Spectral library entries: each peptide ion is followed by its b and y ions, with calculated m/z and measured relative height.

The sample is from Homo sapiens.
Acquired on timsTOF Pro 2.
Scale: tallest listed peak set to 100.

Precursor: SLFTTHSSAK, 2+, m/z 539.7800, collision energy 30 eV
201.12   91 b2,
348.19   87 b3,
392.21   50 y4,
529.27   24 y5,
630.32   38 y6,
731.37   100 y7,
878.44   92 y8,
932.45   38 b9,
991.52   42 y9

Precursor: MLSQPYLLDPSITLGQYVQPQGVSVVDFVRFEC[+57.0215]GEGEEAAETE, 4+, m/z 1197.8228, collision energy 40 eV
249.11   81 y2,
378.15   54 y3,
449.19   100 y4,
460.22   94 b4,
720.34   34 b6,
833.42   43 b7,
835.33   59 y8,
930.39   44 y16++,
946.51   73 b8,
1021.40   50 y10,
1061.53   48 b9,
1208.53   30 y22++,
1245.62   23 b11,
1310.47   63 y12,
1321.09   41 y24++,
1358.70   49 b12,
1385.12   55 y25++,
1434.65   100 y26++,
1516.18   62 y27++,
1572.83   23 b14

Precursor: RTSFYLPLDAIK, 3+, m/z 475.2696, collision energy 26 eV
331.23   54 y3,
492.26   57 b4,
559.34   25 y5,
655.32   38 b5,
656.40   100 y6,
768.40   56 b6,
932.55   27 y8

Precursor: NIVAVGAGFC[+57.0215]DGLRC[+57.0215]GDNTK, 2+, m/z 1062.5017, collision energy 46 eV
362.20   100 y3,
398.24   93 b4,
497.31   52 b5,
682.39   75 b8,
1020.49   31 y9,
1499.64   44 y13,
1627.70   66 y15

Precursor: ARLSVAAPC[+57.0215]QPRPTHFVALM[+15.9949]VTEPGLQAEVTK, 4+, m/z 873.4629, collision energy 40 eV
636.35   78 y12++,
675.37   63 y6,
753.40   64 b14++,
851.46   55 y16++,
945.00   100 b17++,
1408.74   76 b26++

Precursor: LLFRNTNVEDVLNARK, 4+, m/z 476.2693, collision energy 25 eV
303.21   40 y2,
374.25   34 y3,
488.29   80 y4,
522.30   51 y9++,
601.38   90 y5,
601.81   66 b10++,
644.39   63 b5,
700.45   18 y6,
745.44   25 b6,
764.91   33 b13++,
815.47   100 y7,
859.48   25 b7,
944.52   35 y8,
958.55   37 b8,
1043.58   54 y9

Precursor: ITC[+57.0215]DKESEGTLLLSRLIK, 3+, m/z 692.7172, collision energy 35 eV
510.72   76 b9++,
528.86   97 y9++,
529.38   7 y4,
557.37   76 y10++,
561.24   81 b10++,
616.41   39 y5,
617.78   60 b11++,
618.29   90 b5,
621.89   56 y11++,
665.41   74 y12++,
729.50   88 y6,
729.93   80 y13++,
730.87   100 b13++,
747.33   61 b6,
793.98   63 y14++,
842.58   33 y7,
851.49   98 y15++,
908.98   67 b16++,
931.51   66 y16++,
955.67   57 y8,
963.41   56 b8,
965.52   76 b17++,
982.03   72 y17++,
1020.43   50 b9,
1113.74   65 y10,
1121.48   65 b10,
1234.56   47 b11,
1329.81   33 y12,
1347.65   48 b12

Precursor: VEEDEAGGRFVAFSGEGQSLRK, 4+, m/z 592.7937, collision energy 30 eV
229.12   63 b2,
481.26   100 y9++,
503.33   64 y4,
590.31   33 y11++,
631.39   55 y5,
688.41   58 y6,
817.45   64 y7,
848.45   98 y16++,
874.47   58 y8,
883.97   61 y17++,
943.41   27 b9,
948.49   54 y18++,
961.51   33 y9,
1033.48   83 b20++,
1090.48   20 b10,
1108.57   62 y10,
1179.61   43 y11